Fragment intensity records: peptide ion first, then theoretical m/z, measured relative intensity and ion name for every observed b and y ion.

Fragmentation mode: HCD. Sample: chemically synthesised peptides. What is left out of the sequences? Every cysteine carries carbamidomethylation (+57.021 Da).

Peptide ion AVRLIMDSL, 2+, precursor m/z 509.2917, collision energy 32
132.102 100 y1
171.113 2 b2
219.134 20 y2
327.214 6 b3
440.298 6 b4
553.382 24 b5
684.423 20 b6
799.449 54 b7
847.471 3 y7
886.482 29 b8

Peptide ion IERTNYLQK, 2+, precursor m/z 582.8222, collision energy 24
147.113 47 y1
243.134 9 b2
275.171 31 y2
388.255 8 y3
389.198 10 b6++
399.235 7 b3
445.740 10 b7++
461.759 24 y7++
509.769 12 b8++
551.319 2 y4
614.326 9 b5
665.362 2 y5
777.389 48 b6
890.473 100 b7
1018.532 72 b8

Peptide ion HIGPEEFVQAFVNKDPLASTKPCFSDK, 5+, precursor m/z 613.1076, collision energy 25
147.113 10 y1
175.090 2 y3++
203.116 2 b4++
251.150 8 b2
308.172 13 b3
332.158 8 b6++
405.693 21 b7++
450.896 22 y12+++
455.227 22 b8++
489.238 2 y13+++
491.737 3 y8++
519.256 7 b9++
531.936 3 y14+++
534.267 26 b5
535.253 34 y9++
554.775 17 b10++
569.951 16 y15+++
570.771 66 y10++
602.973 28 y16+++
603.637 17 b16+++
627.313 13 y11++
628.309 7 b11++
641.332 4 b17+++
651.996 64 y17+++
663.310 92 b6
675.675 91 y18+++
675.840 31 y12++
677.843 4 b12++
718.361 100 y19+++
733.353 16 y13++
751.384 31 y20+++
753.324 25 y6
770.402 7 b21+++
797.401 7 y14++
800.407 14 y21+++
810.378 89 b7
843.421 8 y22+++
854.422 12 y15++
856.426 23 b15++
903.956 6 y16++
904.952 9 b16++
909.446 23 b8
1108.542 4 b10

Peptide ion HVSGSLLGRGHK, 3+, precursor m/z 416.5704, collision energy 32
147.113 52 y1
237.135 100 b2
284.172 9 y2
334.204 12 y6++
468.220 22 b5
506.288 57 y10++
551.299 18 b11++
554.316 75 y5
555.823 24 y11++
581.304 16 b6
667.400 35 y6

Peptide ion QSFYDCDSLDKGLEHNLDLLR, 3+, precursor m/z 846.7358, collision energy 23
175.119 14 y1
216.098 34 b2
288.203 3 y2
363.166 29 b3
401.287 29 y3
440.754 28 y7++
505.275 9 y8++
516.314 7 y4
526.230 7 b4
590.328 27 y10++
629.398 9 y5
641.257 7 b5
654.375 50 y11++
711.889 16 y12++
743.441 21 y6
768.431 7 y13++
811.947 54 y14++
869.460 37 y15++
880.500 30 y7
949.475 83 y16++
1006.989 100 y17++
1009.543 14 y8
1069.460 7 b18++
1088.521 87 y18++
1122.627 4 y9
1162.055 78 y19++
1179.648 16 y10
1205.571 28 y20++
1231.457 6 b10
1422.770 4 y12

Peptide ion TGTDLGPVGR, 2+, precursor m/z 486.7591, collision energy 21
159.076 23 b2
175.119 7 y1
232.140 12 y2
260.124 11 b3
375.151 16 b4
407.725 13 y8++
428.262 33 y4
436.235 6 y9++
485.283 100 y5
488.235 27 b5
545.257 15 b6
598.367 24 y6
713.394 23 y7
814.442 9 y8

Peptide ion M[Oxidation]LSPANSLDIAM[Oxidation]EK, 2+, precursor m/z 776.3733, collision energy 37
147.113 3 y1
261.127 100 b2
276.155 6 y2
348.159 26 b3
423.191 12 y3
445.212 1 b4
494.228 19 y4
516.249 1 b5
602.798 3 y11++
607.312 13 y5
630.292 1 b6
646.314 1 y12++
722.339 10 y6
835.423 4 y7
922.455 6 y8
945.435 1 b9
1036.498 7 y9
1107.535 4 y10
1204.588 9 y11
1291.620 2 y12

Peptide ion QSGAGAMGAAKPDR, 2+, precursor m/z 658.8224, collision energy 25
175.119 45 y1
216.098 26 b2
273.119 10 b3
344.156 28 b4
387.199 100 y3
401.178 6 b5
423.219 10 y8++
458.737 10 y9++
472.215 14 b6
487.248 17 y10++
515.294 23 y4
522.766 7 y11++
551.277 41 y12++
586.331 29 y5
594.793 36 y13++
603.255 17 b7
657.368 17 y6
660.277 4 b8
714.389 93 y7
731.314 5 b9
802.351 10 b10
845.430 66 y8
916.467 24 y9
930.446 20 b11
973.488 60 y10
1044.526 9 y11
1101.547 36 y12
1142.526 18 b13
1188.579 9 y13

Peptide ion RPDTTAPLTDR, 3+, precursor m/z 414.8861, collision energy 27
175.119 22 y1
254.161 4 b2
290.146 3 y2
301.169 87 y5++
321.664 1 b6++
336.687 3 y6++
369.188 11 b3
370.190 2 b7++
391.194 44 y3
470.236 7 b4
477.256 2 b9++
504.278 39 y4
571.283 40 b5
601.330 100 y5
642.321 62 b6
672.367 8 y6
852.457 1 b8

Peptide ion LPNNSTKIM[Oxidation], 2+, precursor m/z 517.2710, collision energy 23
166.053 88 y1
211.144 7 b2
279.137 10 y2
412.203 4 y7++
439.230 3 b4
460.729 100 y8++
508.280 30 y4
595.312 9 y5
709.355 5 y6
755.405 11 b7
823.398 17 y7
920.451 6 y8

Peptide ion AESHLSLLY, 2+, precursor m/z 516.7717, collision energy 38
182.081 100 y1
201.087 3 b2
295.165 10 y2
425.178 30 b4
538.262 34 b5
625.294 54 b6
738.378 27 b7
851.462 3 b8

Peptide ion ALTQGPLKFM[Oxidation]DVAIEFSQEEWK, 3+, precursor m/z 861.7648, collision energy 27
147.113 13 y1
185.128 36 b2
286.176 15 b3
333.192 28 y2
414.235 8 b4
462.235 12 y3
471.256 14 b5
477.222 4 y7++
552.299 4 b10++
591.277 16 y4
598.285 9 y9++
609.813 49 b11++
659.347 39 b12++
681.393 13 b7
694.866 40 b13++
719.336 20 y5
751.408 5 b14++
806.368 58 y6
809.488 8 b8
815.929 6 b15++
951.951 4 y15++
953.436 93 y7
956.556 6 b9
1057.019 12 y17++
1082.479 100 y8
1085.530 26 y18++
1103.592 4 b10
1195.563 57 y9
1200.083 12 y20++
1218.619 15 b11
1266.600 62 y10
1317.687 10 b12
1388.724 24 b13
1480.695 5 y12
1501.808 4 b14

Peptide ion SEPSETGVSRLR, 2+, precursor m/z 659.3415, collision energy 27
175.119 6 y1
217.082 4 b2
288.203 1 y2
314.135 2 b3
394.741 10 y7++
531.336 1 y4
551.304 100 y10++
615.826 1 y11++
687.426 2 y6
788.474 3 y7
917.516 1 y8
1004.548 1 y9
1030.480 1 b10
1101.601 3 y10
1143.564 3 b11